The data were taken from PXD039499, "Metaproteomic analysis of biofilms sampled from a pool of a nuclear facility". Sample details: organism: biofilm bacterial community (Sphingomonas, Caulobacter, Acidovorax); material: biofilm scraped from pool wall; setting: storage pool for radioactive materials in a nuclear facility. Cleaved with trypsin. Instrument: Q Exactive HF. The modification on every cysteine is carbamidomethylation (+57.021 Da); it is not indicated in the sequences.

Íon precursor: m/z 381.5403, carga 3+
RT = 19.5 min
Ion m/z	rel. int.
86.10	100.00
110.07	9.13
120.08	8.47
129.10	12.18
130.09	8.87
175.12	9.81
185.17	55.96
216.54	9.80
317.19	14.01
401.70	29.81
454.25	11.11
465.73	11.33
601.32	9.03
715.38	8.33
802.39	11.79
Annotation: 175.12 y1 +R, 317.19 y3 +AA, 454.25 y4 +H, 601.32 y5 +F, 715.38 y6 +N, 802.39 y7 +S, 401.70 y7++, 465.73 y9++ +GA, 185.17 a2, 86.10 Imm-L/I, 110.07 Imm-H, 120.08 Imm-F
Call: VIGASNFHAAR
Assignment confidence: 0.99
Modified residues: none | Chemical formula: C50H79N17O14 | Theoretical neutral mass: 1141.5992 Da | Precursor error: -0.1 ppm | Intensity explained: 90% | Backbone bonds with an ion: 7 of 10 | Neutral mass: 1141.599 Da